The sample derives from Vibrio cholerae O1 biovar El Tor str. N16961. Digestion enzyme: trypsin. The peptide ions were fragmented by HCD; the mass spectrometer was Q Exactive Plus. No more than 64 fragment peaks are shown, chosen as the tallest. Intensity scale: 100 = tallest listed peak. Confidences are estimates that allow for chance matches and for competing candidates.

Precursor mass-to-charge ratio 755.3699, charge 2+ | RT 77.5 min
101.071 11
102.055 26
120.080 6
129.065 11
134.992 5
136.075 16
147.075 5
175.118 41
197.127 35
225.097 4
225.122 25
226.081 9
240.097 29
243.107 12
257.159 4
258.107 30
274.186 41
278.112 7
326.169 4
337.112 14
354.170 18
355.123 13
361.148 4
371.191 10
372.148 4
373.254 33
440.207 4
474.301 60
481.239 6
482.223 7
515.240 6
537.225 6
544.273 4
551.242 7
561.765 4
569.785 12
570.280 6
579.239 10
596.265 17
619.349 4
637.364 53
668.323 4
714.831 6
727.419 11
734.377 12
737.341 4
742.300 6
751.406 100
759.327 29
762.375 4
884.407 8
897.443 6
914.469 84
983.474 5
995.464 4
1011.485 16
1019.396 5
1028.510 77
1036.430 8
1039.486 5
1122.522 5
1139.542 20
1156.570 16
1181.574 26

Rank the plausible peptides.
#1 (-17.03)-QLEQNYNYTVVR, confident, 99%

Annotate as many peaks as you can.
751.406  y6
914.469  y7
1028.510  y8
474.301  y4
637.364  y5
175.118  y1
274.186  y2
197.127  a2
373.254  y3
258.107  EQ internal
759.327  b6
240.097  EQ-H2O internal
102.055  imm(E)
225.122  b2
1139.542  y9-NH3
596.265  b5
136.075  imm(Y)
1156.570  y9
1011.485  y8-NH3
243.107  QN internal
734.377  y6-NH3
569.785  y9-H2O(2+)
101.071  imm(Q)
579.239  b5-NH3
371.191  LEQ internal
1036.430  b8
482.223  b4
278.112  NY internal
742.300  b6-NH3
897.443  y7-NH3
570.280  y9-NH3(2+)
1019.396  b8-NH3
326.169  a3
619.349  y5-H2O
257.159  y2-NH3
372.148  EQN internal

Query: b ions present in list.
b2, b4, b5, b6 and b8.